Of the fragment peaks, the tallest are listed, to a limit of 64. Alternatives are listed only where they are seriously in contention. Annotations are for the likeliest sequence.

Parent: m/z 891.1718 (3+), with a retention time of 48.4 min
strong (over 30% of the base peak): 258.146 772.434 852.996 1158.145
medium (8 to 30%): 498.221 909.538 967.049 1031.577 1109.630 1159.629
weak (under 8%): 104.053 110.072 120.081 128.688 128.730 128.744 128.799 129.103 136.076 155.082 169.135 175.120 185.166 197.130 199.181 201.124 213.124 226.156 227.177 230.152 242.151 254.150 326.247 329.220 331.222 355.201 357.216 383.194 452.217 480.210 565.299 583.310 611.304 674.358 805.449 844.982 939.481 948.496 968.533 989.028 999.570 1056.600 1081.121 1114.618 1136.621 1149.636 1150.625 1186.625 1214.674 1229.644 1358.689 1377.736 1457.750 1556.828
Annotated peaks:
- y1+ +R, 175.12
- y2+ +R, 331.22
- y15++, 853.00
- y16++ +I, 909.54
- y17++ +D, 967.05
- y18++ +E, 1031.58
- y21++ +PGV, 1158.15
- b3+ +SGL, 258.15
- b4+ +V, 357.22
- y21-NH3++, 1149.64
- a3+, 230.15
- a4+, 329.22
- internal-PG, 155.08
- internal-VP-CO, 169.14
- internal-VP, 197.13
- internal-VPG, 254.15
- internal-PGVE, 383.19
- internal-PGVED, 498.22
- internal-PGVEDI, 611.30
- imm H, 110.07
Putative peptide: SGLVPGVEDIPVLALTAHVLTEERR - very likely
PTMs: none
Mass error: +8.6 ppm
Cleavages seen: 8 of 24
Organism: Nitratidesulfovibrio vulgaris
Measured neutral mass: 2670.494 Da
Residues whose order the peaks leave open: S1-L3, P5-V7, P11-E23
Apparently also in the isolation window: ILVVEDDEDILQLLR, charge 2, m/z 892.01; its peaks: b2+ 227.18, b3+ 326.25, y9+ 1114.62, y10+ 1229.64, y11+ 1358.69, y12+ 1457.75, y13+ 1556.83

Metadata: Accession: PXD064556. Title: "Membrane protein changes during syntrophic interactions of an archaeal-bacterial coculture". Species in the dataset: Nitratidesulfovibrio vulgaris str. Hildenborough and Methanococcus maripaludis S2. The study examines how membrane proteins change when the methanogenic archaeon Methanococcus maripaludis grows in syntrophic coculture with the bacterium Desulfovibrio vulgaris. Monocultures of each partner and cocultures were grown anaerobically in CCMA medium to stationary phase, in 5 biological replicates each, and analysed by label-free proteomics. Digestion protease: trypsin. The peptide ions were fragmented by HCD; the mass spectrometer was Orbitrap Exploris 480.